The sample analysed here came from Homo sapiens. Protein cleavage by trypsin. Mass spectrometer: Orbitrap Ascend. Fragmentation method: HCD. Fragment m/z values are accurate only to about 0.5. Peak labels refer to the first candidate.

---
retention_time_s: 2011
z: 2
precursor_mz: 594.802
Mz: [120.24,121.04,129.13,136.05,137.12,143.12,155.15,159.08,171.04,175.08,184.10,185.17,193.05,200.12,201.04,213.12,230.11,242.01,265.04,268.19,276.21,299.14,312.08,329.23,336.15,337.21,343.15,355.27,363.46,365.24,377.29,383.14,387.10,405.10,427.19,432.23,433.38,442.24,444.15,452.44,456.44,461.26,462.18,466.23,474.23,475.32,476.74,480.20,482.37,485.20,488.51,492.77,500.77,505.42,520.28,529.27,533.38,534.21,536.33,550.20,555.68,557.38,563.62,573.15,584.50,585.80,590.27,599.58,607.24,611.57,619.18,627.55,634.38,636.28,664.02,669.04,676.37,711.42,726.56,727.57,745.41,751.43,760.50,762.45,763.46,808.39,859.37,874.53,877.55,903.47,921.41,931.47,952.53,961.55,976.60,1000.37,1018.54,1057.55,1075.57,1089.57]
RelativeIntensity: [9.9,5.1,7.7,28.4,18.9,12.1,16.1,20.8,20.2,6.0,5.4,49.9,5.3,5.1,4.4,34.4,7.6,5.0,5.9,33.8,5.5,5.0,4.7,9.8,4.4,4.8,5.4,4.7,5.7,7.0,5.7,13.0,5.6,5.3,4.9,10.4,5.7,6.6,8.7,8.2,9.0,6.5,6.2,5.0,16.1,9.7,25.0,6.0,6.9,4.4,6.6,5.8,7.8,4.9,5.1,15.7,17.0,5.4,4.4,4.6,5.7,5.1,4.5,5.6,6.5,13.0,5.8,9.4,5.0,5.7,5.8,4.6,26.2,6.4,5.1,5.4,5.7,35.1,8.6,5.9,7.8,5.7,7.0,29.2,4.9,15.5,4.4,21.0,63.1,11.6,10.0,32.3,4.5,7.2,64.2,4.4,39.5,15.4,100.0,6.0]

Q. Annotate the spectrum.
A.
m/z 136.05: immonium Y
m/z 143.12: a2
m/z 155.15: y1
m/z 171.04: b2
m/z 230.11: a3
m/z 268.19: y2
m/z 365.24: y3-H2O
m/z 383.14: y3
m/z 482.37: y4
m/z 529.27: y10-H2O++
m/z 585.80: parent-H2O++
m/z 711.42: y6
m/z 874.53: y7
m/z 903.47: b9-H2O
m/z 921.41: b9
m/z 931.47: y8
m/z 1018.54: y9
m/z 1057.55: y10-H2O
m/z 1075.57: y10

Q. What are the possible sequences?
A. IGSGYDNVDIK(+8)
Posterior probability: 99%
Lower-ranked matches: none close